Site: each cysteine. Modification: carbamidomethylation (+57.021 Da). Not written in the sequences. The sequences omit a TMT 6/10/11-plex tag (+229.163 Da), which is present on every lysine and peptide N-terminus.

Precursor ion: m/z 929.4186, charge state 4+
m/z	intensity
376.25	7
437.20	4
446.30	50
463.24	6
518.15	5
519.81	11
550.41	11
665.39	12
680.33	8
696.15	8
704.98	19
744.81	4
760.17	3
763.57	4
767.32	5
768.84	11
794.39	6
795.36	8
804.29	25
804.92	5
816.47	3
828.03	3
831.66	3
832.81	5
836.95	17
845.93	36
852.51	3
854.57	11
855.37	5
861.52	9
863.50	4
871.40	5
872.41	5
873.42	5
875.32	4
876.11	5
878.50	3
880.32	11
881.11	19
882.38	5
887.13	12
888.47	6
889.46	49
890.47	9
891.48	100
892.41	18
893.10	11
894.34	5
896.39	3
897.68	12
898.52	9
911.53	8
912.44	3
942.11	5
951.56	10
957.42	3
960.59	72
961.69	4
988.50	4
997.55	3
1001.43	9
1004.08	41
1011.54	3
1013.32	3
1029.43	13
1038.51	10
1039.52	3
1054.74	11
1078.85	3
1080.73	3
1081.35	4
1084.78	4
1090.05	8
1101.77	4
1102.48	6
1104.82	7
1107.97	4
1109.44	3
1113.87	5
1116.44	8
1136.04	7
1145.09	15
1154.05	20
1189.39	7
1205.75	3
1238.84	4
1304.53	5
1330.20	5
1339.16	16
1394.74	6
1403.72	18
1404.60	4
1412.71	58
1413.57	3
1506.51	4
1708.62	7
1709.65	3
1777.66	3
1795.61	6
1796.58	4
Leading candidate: TDSFSSM(+15.99)TSDSDTTSPTGQQPSDAFPEDSSK
Chance of being right: 0.99
PTMs: oxidation on M7 | Elemental formula: C147[13C]8H238N36[15N]2O65S | Calculated mass: 3713.6416 Da | Cleavages seen: 22 of 30 | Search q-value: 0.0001 | Protein: Rho GTPase-activating protein 25 (ARHGAP25, P42331) | Location: 393-423 | Species: Homo sapiens
Assigned peaks:
376.25 → y1
446.30 → b2
463.24 → y2
519.81 → y7^2
550.41 → y3
665.39 → y4
680.33 → b4
704.98 → y11^2
767.32 → b5
768.84 → y12^2
794.39 → y5
854.57 → b6
861.52 → y14^2
889.46 → b15-H2O^2
891.48 → y6
892.41 → y6 13C
951.56 → y16-H2O^2
960.59 → y16^2
997.55 → b17^2
1001.43 → b7
1004.08 → y17^2
1038.51 → y7
1039.52 → y7 13C
1054.74 → y18^2
1090.05 → b19^2
1102.48 → b8
1109.44 → y8
1145.09 → b20-H2O^2
1304.53 → b10
1339.16 → b24^2
1403.72 → b25-H2O^2
1412.71 → b25^2
1506.51 → b12
1708.62 → b14
1709.65 → b14 13C
1795.61 → b15
1796.58 → b15 13C

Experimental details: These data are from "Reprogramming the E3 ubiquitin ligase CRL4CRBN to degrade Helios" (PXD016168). The sample was taken from Homo sapiens. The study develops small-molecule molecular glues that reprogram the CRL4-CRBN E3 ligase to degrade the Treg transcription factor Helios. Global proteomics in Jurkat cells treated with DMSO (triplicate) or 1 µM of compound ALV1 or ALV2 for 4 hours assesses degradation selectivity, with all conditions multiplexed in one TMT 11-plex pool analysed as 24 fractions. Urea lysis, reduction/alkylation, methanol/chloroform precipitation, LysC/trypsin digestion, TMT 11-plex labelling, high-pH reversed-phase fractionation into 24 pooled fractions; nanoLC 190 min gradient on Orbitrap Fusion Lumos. Sample details: run type: fraction series; strain: Jurkat; material: cells; health: T-cell acute lymphoblastic leukemia cell line; time: 4 hours; tmt channels: vehicle (DMSO) x3, ALV1 1 µM, ALV2 1 µM; fraction: 6. Digestion enzyme: trypsin. For these measurements the instrument was Orbitrap Fusion Lumos and fragmentation was done by CID. Fragment tolerance: 0.5 m/z.